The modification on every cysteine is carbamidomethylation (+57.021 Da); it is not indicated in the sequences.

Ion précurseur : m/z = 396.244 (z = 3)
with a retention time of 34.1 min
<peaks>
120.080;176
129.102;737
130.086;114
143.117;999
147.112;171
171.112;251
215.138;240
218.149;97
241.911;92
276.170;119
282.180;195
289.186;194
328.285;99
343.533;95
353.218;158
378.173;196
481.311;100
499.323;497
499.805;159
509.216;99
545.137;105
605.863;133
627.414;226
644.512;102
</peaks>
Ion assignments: y1 +K at 147.112 | y2 +A at 218.149 | y3 +A at 289.186 | y5 +PL at 499.323 | y6 +K at 627.414 | b2 +AV at 171.112 | y1-H2O at 129.102 | y1-NH3 at 130.086 | y9-H2O++ at 499.805 | a2 at 143.117 | FK internal at 276.170 | PLA internal at 282.180 | PLAA internal at 353.218 | immonium F at 120.080
Candidates, best first:
1. AVELFKPLAAK (99%)
Monoisotopic mass: 1185.7121 Da | Explained intensity: 76% | Bond coverage: 6 of 10 | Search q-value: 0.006 | Protein: Phosphoribosylformylglycinamidine cyclo-ligase (purM, A0R4D8) | Residues: 28-38 | Organism: Mycolicibacterium smegmatis | Residues the ladder does not order: A1-V2, E3-F5, P7-L8

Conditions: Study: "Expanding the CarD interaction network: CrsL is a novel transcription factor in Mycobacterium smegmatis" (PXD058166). The sample was prepared from Mycolicibacterium smegmatis. Conditions of this sample: material: cells; genotype: wild type (untagged); time: stationary phase (24 h); medium: Middlebrook 7H9 with 0.2% glycerol and 0.05% Tween 80; extract: anti-FLAG immunoprecipitation eluate. Peptides were produced with trypsin as the protease. Which instrument and fragmentation? Orbitrap Fusion Lumos and HCD.